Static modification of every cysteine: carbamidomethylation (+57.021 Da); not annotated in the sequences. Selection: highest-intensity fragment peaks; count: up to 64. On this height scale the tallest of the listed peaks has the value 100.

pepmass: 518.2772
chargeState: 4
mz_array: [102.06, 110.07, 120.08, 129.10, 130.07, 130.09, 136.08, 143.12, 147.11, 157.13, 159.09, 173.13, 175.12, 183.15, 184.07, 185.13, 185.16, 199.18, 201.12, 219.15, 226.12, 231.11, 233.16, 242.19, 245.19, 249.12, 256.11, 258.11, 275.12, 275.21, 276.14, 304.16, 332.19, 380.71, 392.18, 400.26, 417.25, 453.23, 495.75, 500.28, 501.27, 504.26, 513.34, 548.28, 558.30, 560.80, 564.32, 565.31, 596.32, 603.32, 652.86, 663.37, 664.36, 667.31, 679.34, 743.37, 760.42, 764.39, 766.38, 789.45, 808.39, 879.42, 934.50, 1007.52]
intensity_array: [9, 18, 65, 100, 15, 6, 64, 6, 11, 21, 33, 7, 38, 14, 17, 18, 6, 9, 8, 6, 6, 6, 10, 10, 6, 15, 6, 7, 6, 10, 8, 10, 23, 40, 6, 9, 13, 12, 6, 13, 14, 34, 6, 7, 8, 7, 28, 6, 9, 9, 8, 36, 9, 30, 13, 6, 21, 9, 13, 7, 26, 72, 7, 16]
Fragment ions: y7+ at 879.42, imm(F) at 120.08, imm(Y) at 136.08, y1+ at 175.12, y8++ at 504.26, b5+ at 667.31, y4+ at 564.32, y6+ at 808.39, internal LA-CO at 157.13, internal LA at 185.13, y8+ at 1007.52, y5+ at 679.34, b6+ at 766.38, y3+ at 417.25, internal KL at 242.19, y2+ at 304.16, imm(E) at 102.06, y10++ at 596.32, b5-CH4SO+ at 603.32, b2+ at 276.14, y11++ at 652.86, y9++ at 560.80, internal LDY at 392.18, y8-NH3++ at 495.75
Match: M(ox)KLDYVLALKAEDFLER (prob. 0.99)
Molecular formula: C94H152N22O28S
Calculated monoisotopic mass: 2069.0867 Da
Intensity explained: 49%
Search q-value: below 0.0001
Protein's organism: Neurospora crassa
Residues the ladder does not order: M1-K2, L3-Y5

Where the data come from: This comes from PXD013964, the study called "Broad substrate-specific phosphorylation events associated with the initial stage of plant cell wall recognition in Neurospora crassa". The sample originates from Neurospora crassa. Digestion protease: trypsin. Instrument for these spectra: Q Exactive.